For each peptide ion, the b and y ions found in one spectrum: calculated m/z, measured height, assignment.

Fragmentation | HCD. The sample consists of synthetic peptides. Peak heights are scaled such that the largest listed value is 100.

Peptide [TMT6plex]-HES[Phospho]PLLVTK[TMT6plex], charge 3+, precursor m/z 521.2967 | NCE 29
[288.70,2] (y3++)
[332.14,5] (b3++)
[367.23,5] (b1)
[376.28,27] (y1)
[380.67,3] (b4++)
[437.21,56] (b5++)
[477.32,100] (y2)
[493.75,13] (b6++)
[496.27,3] (b2)
[543.28,1] (b7++)
[576.39,84] (y3)
[689.48,32] (y4)
[802.56,1] (y5)
[873.41,8] (b5)
[986.49,3] (b6)

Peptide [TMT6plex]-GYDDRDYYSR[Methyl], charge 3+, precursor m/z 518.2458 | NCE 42
[189.13,90] (y1)
[276.17,24] (y2)
[287.19,30] (b1)
[418.71,3] (b5++)
[437.21,52] (y6++)
[439.23,31] (y3)
[450.26,25] (b2)
[476.22,55] (b6++)
[494.73,71] (y7++)
[557.75,12] (b7++)
[565.28,100] (b3)
[602.29,64] (y4)
[639.29,5] (b8++)
[680.31,31] (b4)
[717.32,37] (y5)

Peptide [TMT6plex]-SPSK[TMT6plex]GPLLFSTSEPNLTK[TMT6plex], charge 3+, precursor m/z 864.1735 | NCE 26
[619.90,20] (b8++)
[693.43,20] (b9++)
[801.50,60] (y5)
[895.51,100] (b13++)

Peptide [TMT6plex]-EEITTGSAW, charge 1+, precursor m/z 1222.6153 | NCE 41
[205.10,2] (y1)
[359.21,51] (b1)
[488.26,100] (b2)
[601.34,20] (b3)
[702.39,10] (b4)
[803.43,3] (b5)
[860.46,4] (b6)
[947.49,1] (b7)

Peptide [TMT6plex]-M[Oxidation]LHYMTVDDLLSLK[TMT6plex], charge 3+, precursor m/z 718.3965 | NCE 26
[314.18,5] (b3++)
[376.28,34] (y1)
[395.71,10] (b4++)
[461.23,9] (b5++)
[489.36,26] (y2)
[511.75,15] (b6++)
[561.29,6] (b7++)
[576.39,79] (y3)
[618.80,19] (b8++)
[627.35,4] (b3)
[676.31,100] (b9++)
[689.48,45] (y4)
[732.86,69] (b10++)
[789.40,23] (b11++)
[790.41,11] (b4)
[802.56,7] (y5)
[832.91,9] (b12++)
[889.46,2] (b13++)
[917.59,8] (y6)
[921.45,2] (b5)
[1032.61,15] (y7)
[1121.57,1] (b7)
[1131.68,4] (y8)
[1232.73,4] (y9)
[1351.62,1] (b9)
[1363.77,1] (y10)

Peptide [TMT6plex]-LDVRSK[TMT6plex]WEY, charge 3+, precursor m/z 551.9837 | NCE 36
[182.08,2] (y1)
[343.25,4] (b1)
[357.23,2] (b4++)
[458.28,72] (b2)
[549.30,1] (y6++)
[557.35,4] (b3)
[598.83,100] (y7++)
[656.35,2] (y8++)
[941.49,3] (y5)

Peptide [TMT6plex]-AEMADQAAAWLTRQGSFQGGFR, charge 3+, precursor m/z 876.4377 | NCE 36
[175.12,28] (y1)
[301.21,17] (b1)
[322.19,2] (y2)
[379.21,3] (y3)
[430.25,31] (b2)
[436.23,9] (y4)
[561.29,27] (b3)
[564.29,5] (y5)
[570.29,3] (y10++)
[620.81,5] (y11++)
[632.33,28] (b4)
[677.35,4] (y12++)
[711.36,6] (y6)
[747.35,67] (b5)
[770.39,6] (y13++)
[798.39,5] (y7)
[805.91,6] (y14++)
[822.92,8] (b13++)
[841.43,7] (y15++)
[855.41,27] (y8)
[875.41,28] (b6)
[886.95,3] (b14++)
[915.46,3] (b15++)
[940.98,100] (y17++)
[946.45,26] (b7)
[958.98,7] (b16++)
[983.47,28] (y9)
[998.49,13] (y18++)
[1017.49,31] (b8)
[1032.51,6] (b17++)
[1034.01,13] (y19++)
[1088.52,48] (b9)
[1096.54,7] (b18++)
[1099.53,23] (y20++)
[1125.05,5] (b19++)
[1139.57,3] (y10)
[1153.56,10] (b20++)
[1164.05,19] (y21++)
[1227.10,19] (b21++)
[1274.60,7] (b10)

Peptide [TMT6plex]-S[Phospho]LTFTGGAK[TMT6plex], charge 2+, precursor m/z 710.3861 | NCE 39
[376.28,98] (y1)
[397.17,47] (b1)
[405.24,4] (y6++)
[447.31,32] (y2)
[504.33,45] (y3)
[510.25,2] (b2)
[561.36,100] (y4)
[662.40,81] (y5)
[809.47,45] (y6)
[910.52,35] (y7)
[973.46,2] (b7)
[1023.60,16] (y8)

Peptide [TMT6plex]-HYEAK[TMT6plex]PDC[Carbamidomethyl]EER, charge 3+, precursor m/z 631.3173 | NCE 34
[175.12,38] (y1)
[304.16,66] (y2)
[367.23,26] (b1)
[544.32,70] (b5++)
[593.23,60] (y4)
[617.31,38] (y8++)
[650.36,100] (b7++)
[659.34,24] (b3)
[681.83,13] (y9++)
[730.37,10] (b4)
[763.36,65] (y10++)
[794.90,89] (b9++)
[805.31,40] (y6)
[859.42,54] (b10++)

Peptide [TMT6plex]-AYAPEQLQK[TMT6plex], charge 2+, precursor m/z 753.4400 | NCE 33
[301.21,42] (b1)
[376.28,34] (y1)
[464.27,64] (b2)
[486.29,6] (y6++)
[504.33,23] (y2)
[521.81,4] (y7++)
[535.31,82] (b3)
[617.42,20] (y3)
[632.36,1] (b4)
[745.48,16] (y4)
[761.40,16] (b5)
[874.52,5] (y5)
[889.46,18] (b6)
[971.57,100] (y6)
[1002.55,13] (b7)
[1042.61,30] (y7)
[1130.60,12] (b8)
[1205.67,29] (y8)

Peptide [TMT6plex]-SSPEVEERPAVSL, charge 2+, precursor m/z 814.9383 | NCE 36
[132.10,4] (y1)
[219.13,17] (y2)
[317.20,96] (b1)
[318.20,10] (y3)
[386.22,18] (y7++)
[404.23,100] (b2)
[486.29,25] (y5)
[572.30,77] (b8++)
[613.32,3] (y11++)
[620.82,3] (b9++)
[630.33,80] (b4)
[642.39,42] (y6)
[656.34,13] (b10++)
[656.84,5] (y12++)
[705.87,21] (b11++)
[729.40,64] (b5)
[749.39,26] (b12++)
[771.44,89] (y7)
[858.44,79] (b6)
[900.48,12] (y8)
[987.48,30] (b7)
[999.55,32] (y9)
[1128.59,7] (y10)
[1143.58,3] (b8)
[1225.64,75] (y11)
[1312.67,33] (y12)